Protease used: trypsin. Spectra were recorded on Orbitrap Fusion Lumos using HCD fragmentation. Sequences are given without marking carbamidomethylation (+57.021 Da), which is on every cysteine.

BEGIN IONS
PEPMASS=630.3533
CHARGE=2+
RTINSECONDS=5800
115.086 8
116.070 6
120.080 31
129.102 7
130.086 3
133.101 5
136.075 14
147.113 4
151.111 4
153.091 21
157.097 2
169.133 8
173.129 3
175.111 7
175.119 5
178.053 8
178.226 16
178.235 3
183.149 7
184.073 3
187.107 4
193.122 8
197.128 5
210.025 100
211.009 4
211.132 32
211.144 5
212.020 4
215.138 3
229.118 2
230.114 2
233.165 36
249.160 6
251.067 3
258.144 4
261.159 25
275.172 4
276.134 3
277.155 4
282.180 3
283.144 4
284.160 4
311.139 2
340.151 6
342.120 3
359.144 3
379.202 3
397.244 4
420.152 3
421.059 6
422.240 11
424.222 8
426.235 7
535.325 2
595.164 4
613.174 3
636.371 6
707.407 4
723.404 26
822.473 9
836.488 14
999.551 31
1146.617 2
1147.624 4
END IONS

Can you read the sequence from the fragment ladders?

The neutral mass of the precursor (m/z 630.3533, 2+) is 1258.692 Da.

y series, read from the C-terminus, beginning at water plus a proton (19.018):
y1 147.113: +128.095 = K
y2 275.172: +128.059 = Q
y3 422.240: +147.068 = F
y4 535.325: +113.085 = L/I
y5 636.371: +101.046 = T
y6 723.404: +87.033 = S
y7 836.488: +113.084 = L/I
y8 999.551: +163.063 = Y
y9 1146.617: +147.066 = F
Last y ion to MH+: 113.08 = L/I

The b series goes from the N-terminus, and its starting value is a proton (1.007):
b2 261.159: +260.152 = perhaps F + L/I (order unknown)
b3 424.222: +163.063 = Y

The peptide in the match is LFYLSTIFQK, at 1258.696 Da by calculation. The mass differences alone cannot distinguish L from I.

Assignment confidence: high
Peak annotations: 147.113 [y1], 275.172 [y2], 422.240 [y3], 535.325 [y4], 636.371 [y5], 723.404 [y6], 836.488 [y7], 999.551 [y8], 1146.617 [y9], 261.159 [b2], 424.222 [b3], 129.102 [y1-H2O], 130.086 [y1-NH3], 258.144 [y2-NH3], 233.165 [a2], 120.080 [imm(F)], 136.075 [imm(Y)]